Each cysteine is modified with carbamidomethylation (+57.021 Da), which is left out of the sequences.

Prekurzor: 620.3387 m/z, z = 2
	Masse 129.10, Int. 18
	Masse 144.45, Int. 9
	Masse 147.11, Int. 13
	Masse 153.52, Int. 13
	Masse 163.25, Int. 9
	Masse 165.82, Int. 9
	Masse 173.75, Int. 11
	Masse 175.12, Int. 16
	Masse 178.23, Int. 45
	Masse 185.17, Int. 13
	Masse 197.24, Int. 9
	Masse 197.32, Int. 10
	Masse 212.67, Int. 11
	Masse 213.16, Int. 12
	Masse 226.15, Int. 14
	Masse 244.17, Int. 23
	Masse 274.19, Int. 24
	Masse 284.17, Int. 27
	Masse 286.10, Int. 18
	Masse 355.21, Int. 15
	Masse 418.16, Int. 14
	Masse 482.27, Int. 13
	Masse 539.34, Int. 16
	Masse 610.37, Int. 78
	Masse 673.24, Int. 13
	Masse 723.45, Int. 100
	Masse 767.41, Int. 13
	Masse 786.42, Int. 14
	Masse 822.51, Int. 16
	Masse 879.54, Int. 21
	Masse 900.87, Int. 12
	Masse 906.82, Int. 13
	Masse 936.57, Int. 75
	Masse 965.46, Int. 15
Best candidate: DSTGGVIALAAHK 99%
PTMs: none
Chemical formula: C53H90N16O18
Precursor error: +0.8 ppm
Backbone bonds with an ion: 9 of 12
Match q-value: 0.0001
Taxon: Trichoplusia ni
Precursor neutral mass: 1238.663 Da
Residues the ladder does not order: D1-T3, L9-A10
Ions assigned: 723.45 is y7 | 610.37 is y6 | 936.57 is y10 | 284.17 is y2 | 879.54 is y9 | 286.10 is b3-H2O | 129.10 is y1-H2O | 539.34 is y5 | 822.51 is y8 | 355.21 is y3 | 418.16 is b5 | 185.17 is internal-VI-CO | 147.11 is y1 | 213.16 is internal-VI

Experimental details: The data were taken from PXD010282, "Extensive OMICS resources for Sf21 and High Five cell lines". The study covers Spodoptera frugiperda and Trichoplusia ni. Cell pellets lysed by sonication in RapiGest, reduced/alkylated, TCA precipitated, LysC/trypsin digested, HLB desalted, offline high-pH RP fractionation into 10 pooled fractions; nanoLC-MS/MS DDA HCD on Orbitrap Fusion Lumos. Sample conditions: strain: High Five; material: cells; extract: tryptic peptides, high pH reversed-phase prefractionated; method: MaxQuant Andromeda peak list, HCD FTMS. Digest: trypsin. Fragment peaks have been charge-reduced to 1+ wherever their charge could be determined.